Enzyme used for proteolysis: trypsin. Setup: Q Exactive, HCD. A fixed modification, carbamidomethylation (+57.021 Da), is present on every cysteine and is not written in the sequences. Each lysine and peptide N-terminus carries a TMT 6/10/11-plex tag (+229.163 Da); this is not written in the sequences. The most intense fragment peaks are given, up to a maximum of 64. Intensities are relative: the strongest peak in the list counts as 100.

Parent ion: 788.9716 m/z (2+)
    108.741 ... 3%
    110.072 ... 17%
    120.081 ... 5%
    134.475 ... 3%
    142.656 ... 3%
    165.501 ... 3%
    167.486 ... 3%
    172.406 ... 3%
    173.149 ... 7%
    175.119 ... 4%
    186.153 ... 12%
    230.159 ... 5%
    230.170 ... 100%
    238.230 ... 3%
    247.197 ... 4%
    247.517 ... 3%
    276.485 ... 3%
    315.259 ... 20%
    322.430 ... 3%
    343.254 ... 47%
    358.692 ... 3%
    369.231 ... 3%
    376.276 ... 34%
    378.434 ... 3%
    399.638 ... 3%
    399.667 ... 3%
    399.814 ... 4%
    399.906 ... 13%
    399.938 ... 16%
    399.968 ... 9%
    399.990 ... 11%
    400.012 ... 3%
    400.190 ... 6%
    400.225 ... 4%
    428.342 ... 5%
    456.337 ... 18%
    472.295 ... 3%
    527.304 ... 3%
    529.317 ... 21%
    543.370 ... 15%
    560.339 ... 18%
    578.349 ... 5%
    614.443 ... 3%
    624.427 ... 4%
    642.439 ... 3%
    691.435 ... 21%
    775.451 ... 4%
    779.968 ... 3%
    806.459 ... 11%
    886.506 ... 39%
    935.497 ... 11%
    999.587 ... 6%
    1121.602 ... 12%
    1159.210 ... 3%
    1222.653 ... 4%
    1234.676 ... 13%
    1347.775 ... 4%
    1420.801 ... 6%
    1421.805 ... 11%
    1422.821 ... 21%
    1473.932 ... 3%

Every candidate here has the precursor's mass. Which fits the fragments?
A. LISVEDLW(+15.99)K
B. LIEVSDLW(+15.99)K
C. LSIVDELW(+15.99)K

Candidate A: LISVEDLW(+15.99)K.

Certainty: 90%
Peaks accounted for:
230.170: intact tag
315.259: a1
343.254: b1
376.276: y1
428.342: a2
456.337: b2
543.370: b3
560.339: y2-H2O
578.349: y2
614.443: a4
624.427: b4-H2O
642.439: b4
691.435: y3
779.968: precursor-H2O 2+
806.459: y4
886.506: b6
935.497: y5
999.587: b7
1121.602: y7
1234.676: y8